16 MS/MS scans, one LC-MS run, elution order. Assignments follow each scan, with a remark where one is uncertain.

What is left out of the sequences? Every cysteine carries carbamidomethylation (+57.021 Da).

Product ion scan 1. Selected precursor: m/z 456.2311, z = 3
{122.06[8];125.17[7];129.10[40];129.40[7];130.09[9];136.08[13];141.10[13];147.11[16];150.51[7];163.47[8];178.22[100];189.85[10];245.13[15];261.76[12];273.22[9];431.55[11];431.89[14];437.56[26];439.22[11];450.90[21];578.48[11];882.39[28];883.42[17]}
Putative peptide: K(gg)NKPTMNYEK
Chance of being right: 65%
Competing matches: KNK(gg)PTMNYEK (confidence 25%)
These differ only in where the modification sits.
What each peak is for the first candidate:
y(1)-H2O	129.10
y(1)-NH3	130.09
Y immonium	136.08
y(1)	147.11
y(3)	439.22
y(7)	882.39

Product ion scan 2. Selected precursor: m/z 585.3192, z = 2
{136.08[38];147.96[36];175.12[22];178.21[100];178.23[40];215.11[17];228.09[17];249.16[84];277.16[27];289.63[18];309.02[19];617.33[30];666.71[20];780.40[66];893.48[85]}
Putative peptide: YIIYAK(gg)ER
Chance of being right: 99%
Competing matches: -
Cleavages seen: 4 of 7
What each peak is:
Y immonium	136.08
y(1)	175.12
a(2)	249.16
b(2)	277.16
y(4)	617.33
y(5)	780.40
y(6)	893.48

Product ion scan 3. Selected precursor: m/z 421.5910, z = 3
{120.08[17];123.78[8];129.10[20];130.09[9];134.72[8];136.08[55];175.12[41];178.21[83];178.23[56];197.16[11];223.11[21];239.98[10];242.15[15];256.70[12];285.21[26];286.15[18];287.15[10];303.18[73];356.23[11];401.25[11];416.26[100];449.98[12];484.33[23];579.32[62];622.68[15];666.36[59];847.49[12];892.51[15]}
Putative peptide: KK(gg)LLSYIQR
Chance of being right: 90%
Competing matches: K(gg)KLLSYIQR (confidence 10%)
These differ only in where the modification sits.
Cleavages seen: 7 of 8
What each peak is for the first candidate:
Y immonium	136.08
y(1)	175.12
internal IQ	242.15
y(2)-NH3	286.15
y(2)	303.18
y(3)	416.26
b(3)	484.33
y(4)	579.32
y(5)	666.36
y(7)	892.51

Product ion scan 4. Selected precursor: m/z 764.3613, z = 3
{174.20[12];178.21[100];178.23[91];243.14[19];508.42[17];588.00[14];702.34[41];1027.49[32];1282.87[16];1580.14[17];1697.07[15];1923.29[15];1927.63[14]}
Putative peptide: LEETK(gg)EYQEPEVPESNQK
Chance of being right: 60%
Competing matches: -
What each peak is:
b(2)	243.14
y(6)	702.34
y(9)	1027.49

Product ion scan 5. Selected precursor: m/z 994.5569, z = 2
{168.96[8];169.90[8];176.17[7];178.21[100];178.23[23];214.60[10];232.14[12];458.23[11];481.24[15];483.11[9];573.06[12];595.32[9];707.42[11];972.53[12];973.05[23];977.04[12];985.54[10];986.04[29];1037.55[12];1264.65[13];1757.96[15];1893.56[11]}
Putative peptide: (ac)-SHTILLVQPTK(gg)RPEGR
Chance of being right: 90%
Competing matches: -
Cleavages seen: 4 of 15
What each peak is:
y(2)	232.14
y(4)	458.23
b(4)	481.24
b(6)	707.42
precursor-H2O(2+)	985.54
precursor-NH3(2+)	986.04
y(8)-NH3	1037.55
y(10)-NH3	1264.65

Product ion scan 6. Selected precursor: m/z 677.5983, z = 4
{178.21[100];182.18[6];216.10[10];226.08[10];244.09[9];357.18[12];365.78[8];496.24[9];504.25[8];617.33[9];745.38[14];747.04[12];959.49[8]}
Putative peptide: NELLPSHPLELSEK(gg)NFQLNQDK
Chance of being right: 60%
Competing matches: -
What each peak is:
a(2)	216.10
b(2)-H2O	226.08
b(2)	244.09
b(3)	357.18
y(4)	504.25
y(5)	617.33
y(6)	745.38

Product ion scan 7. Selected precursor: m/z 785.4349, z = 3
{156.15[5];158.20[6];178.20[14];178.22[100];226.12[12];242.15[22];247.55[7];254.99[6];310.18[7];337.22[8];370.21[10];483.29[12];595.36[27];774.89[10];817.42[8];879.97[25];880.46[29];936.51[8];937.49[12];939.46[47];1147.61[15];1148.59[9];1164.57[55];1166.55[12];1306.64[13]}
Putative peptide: LQQLLPLK(gg)AAPQPSVSCVYK
Chance of being right: 90%
Competing matches: -
Cleavages seen: 9 of 19
What each peak is:
internal PQ	226.12
b(2)	242.15
y(2)	310.18
b(3)	370.21
b(4)	483.29
internal PLK(gg)AA	595.36
y(13)(2+)	774.89
y(15)(2+)	879.97
y(16)(2+)	936.51
y(8)	939.46
y(10)	1164.57
y(12)	1306.64

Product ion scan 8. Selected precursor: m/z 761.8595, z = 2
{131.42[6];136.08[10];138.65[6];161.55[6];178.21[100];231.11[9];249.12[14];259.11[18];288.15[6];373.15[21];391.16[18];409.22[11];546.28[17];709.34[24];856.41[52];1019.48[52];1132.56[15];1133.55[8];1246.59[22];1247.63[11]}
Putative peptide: EFNLYFYHFSR
Chance of being right: 99%
Competing matches: -
Cleavages seen: 7 of 10
What each peak is:
Y immonium	136.08
a(2)	249.12
b(2)-H2O	259.11
b(3)-H2O	373.15
b(3)	391.16
y(3)	409.22
y(4)	546.28
y(5)	709.34
y(6)	856.41
y(7)	1019.48
y(8)	1132.56
y(9)	1246.59

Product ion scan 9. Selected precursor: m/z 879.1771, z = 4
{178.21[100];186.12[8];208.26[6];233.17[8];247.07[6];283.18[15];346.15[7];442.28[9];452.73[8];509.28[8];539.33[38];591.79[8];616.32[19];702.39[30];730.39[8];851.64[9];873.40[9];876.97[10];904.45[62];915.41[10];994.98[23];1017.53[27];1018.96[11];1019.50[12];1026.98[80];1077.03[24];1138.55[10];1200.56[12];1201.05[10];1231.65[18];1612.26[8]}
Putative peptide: FLK(gg)SGDAAIVDMVPGKPM(ox)CVESFSDYPPLGR
Chance of being right: 90%
Competing matches: -
Cleavages seen: 8 of 30
What each peak is:
internal GK	186.12
a(2)	233.17
internal PGK	283.18
internal VDM	346.15
y(4)	442.28
b(8)(2+)	452.73
b(9)(2+)	509.28
y(5)	539.33
b(11)(2+)	616.32
y(6)	702.39
b(8)	904.45
y(18)-CH4SO(2+)	994.98
b(9)	1017.53
y(18)(2+)	1026.98
y(10)	1138.55
b(11)	1231.65

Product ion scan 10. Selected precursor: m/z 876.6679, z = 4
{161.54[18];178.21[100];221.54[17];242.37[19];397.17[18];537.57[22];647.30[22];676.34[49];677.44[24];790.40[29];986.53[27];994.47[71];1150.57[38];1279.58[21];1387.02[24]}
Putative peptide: GK(gg)GEDSTLASSMGEATNSKFLQGVGFNPFQER
Chance of being right: 30%
Competing matches: GKGEDSTLASSMGEATNSK(gg)FLQGVGFNPFQER (confidence 30%)
These differ only in where the modification sits.
What each peak is for the first candidate:
y(5)	676.34
y(8)	994.47
y(10)	1150.57

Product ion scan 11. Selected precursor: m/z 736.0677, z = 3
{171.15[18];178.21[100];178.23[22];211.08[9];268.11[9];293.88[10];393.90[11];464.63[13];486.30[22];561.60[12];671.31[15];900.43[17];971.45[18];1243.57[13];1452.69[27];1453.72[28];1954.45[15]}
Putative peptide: VVLSK(gg)LPIGDVATQYFADR
Chance of being right: 60%
Competing matches: -
What each peak is:
a(2)	171.15
y(5)	671.31
y(7)	900.43
y(8)	971.45
y(13)	1452.69

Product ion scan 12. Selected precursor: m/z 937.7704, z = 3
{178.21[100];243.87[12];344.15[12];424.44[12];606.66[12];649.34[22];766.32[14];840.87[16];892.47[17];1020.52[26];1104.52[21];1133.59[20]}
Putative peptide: DIDFLKEEEHDCFLEEIMTK(gg)R
Chance of being right: 90%
Competing matches: -
Cleavages seen: 6 of 20
What each peak is:
b(3)	344.15
y(4)	649.34
b(12)(2+)	766.32
y(7)	1020.52
y(16)(2+)	1104.52
y(8)	1133.59

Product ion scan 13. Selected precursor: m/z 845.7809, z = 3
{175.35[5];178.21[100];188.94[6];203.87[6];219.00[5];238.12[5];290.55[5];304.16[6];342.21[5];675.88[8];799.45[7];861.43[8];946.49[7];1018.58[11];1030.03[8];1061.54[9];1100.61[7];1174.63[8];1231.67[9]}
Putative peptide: ATTLSNAVSSLASTGLSLTK(gg)VDER
Chance of being right: 60%
Competing matches: -
What each peak is:
y(2)	304.16
y(6)	861.43
y(8)	1061.54
y(9)	1174.63
y(10)	1231.67

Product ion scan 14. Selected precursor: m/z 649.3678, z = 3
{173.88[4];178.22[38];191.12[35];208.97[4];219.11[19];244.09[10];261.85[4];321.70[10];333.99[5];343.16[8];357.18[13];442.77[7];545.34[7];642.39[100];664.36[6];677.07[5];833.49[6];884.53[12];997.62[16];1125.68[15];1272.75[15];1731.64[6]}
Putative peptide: AFLDQVFQLK(gg)PGLSLR
Chance of being right: 90%
Competing matches: -
Cleavages seen: 7 of 15
What each peak is:
a(2)	191.12
b(2)	219.11
internal DQ	244.09
y(6)(2+)	321.70
internal DQV	343.16
internal LDQ	357.18
y(7)(2+)	442.77
y(5)	545.34
y(6)	642.39
y(7)	884.53
y(8)	997.62
y(9)	1125.68
y(10)	1272.75

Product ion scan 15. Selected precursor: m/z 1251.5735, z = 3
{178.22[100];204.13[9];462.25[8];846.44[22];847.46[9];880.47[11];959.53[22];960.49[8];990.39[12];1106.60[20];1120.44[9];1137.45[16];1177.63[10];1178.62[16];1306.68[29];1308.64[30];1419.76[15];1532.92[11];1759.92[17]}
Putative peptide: GFTDADNTWEPEENLDCPELIEAFLNSQK(gg)AGK
Chance of being right: 90%
Competing matches: -
Cleavages seen: 8 of 31
What each peak is:
y(2)	204.13
y(7)	846.44
y(8)	959.53
b(9)-H2O	990.39
y(9)	1106.60
b(10)	1137.45
y(10)	1177.63
y(11)	1306.68
y(22)(2+)	1308.64
y(12)	1419.76

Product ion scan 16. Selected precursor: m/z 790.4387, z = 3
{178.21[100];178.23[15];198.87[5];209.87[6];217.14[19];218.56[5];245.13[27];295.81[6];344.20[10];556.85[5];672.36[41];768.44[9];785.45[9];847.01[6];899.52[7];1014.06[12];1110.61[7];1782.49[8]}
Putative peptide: MLVPK(gg)LIMAMQTLIPIDEAK
Chance of being right: 60%
Competing matches: -
What each peak is:
a(2)	217.14
b(2)	245.13
b(3)	344.20
y(6)	672.36
internal PK(gg)LIMA	768.44
y(7)	785.45
y(10)-NH3	1110.61

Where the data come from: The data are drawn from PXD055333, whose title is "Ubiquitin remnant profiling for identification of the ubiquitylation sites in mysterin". The specimen is from Homo sapiens. Recorded for this sample: strain: HEK293T; material: cells; genotype: mysterin RING finger and RZ finger mutant (H4014N/H4509A) overexpression; extract: K-ε-GG ubiquitin remnant peptide enrichment. Proteins were proteolysed with trypsin. Instrument and fragmentation method: Orbitrap Fusion Lumos, HCD.